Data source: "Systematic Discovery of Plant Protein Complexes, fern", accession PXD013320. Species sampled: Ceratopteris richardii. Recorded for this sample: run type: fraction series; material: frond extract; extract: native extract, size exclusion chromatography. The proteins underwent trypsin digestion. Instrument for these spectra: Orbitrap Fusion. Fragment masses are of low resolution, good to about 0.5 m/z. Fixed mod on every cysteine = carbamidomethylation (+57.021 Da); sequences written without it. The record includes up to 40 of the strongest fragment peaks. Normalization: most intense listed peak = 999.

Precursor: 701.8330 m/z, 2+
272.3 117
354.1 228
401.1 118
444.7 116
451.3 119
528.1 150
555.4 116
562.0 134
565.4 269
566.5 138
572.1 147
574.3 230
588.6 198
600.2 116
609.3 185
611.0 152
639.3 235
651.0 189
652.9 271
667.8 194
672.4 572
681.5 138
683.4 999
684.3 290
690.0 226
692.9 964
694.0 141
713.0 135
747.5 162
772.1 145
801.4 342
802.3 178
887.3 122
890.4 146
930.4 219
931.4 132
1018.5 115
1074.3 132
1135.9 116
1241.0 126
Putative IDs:
* ELETEEPAVEEK: good
Elemental formula: C59H95N13O26
Calculated monoisotopic mass: 1401.6511 Da
Error: +0.2 ppm
Backbone bonds with an ion: 3 of 11
Protein match: Uncharacterized protein (KP509_34G032800, A0A8T2QK43)
Position in protein: 202-213
Protein's organism: Ceratopteris richardii
Order not shown by the fragments: E1-T4, P7-K12
Explained peaks: 354.1 b3-H2O; 401.1 y7++; 574.3 a5; 672.4 y6; 692.9 precursor-H2O++; 801.4 y7; 802.3 y7 13C; 930.4 y8; 931.4 y8 13C